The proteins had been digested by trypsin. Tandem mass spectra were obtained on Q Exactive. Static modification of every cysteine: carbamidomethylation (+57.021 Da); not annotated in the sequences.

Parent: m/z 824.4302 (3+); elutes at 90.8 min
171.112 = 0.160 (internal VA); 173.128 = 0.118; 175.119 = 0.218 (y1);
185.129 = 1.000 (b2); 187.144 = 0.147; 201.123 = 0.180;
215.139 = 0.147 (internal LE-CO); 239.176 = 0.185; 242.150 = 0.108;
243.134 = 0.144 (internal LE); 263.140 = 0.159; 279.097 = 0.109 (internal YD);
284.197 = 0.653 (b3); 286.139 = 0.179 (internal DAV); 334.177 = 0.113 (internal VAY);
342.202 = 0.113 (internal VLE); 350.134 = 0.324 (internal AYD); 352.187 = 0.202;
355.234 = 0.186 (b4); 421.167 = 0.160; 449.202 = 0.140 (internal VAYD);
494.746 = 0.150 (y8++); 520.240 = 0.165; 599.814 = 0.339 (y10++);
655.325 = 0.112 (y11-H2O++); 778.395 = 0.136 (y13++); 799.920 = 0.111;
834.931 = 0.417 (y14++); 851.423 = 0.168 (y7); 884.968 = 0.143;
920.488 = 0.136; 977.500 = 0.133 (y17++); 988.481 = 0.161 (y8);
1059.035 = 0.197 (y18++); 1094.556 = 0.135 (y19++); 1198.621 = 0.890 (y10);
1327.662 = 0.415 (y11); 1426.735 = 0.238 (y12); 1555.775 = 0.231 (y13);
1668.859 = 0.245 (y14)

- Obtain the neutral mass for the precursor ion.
  Computed: 2470.269 Da. Method: (m/z − 1.00728) × 3.

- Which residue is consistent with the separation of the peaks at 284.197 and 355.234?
  The gap is 71.037, which matches alanine (A), residue mass 71.037.

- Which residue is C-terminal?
  R, that is, arginine.

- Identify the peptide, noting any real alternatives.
  ALVAYDAVLEVEPLHEEALYAR (99%)

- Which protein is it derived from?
  TPR domain protein (MXAN_5924, Q1CZW2), residues 211 to 232.

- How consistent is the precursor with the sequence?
  Error -2.3 ppm vs. calculated m/z 824.4321.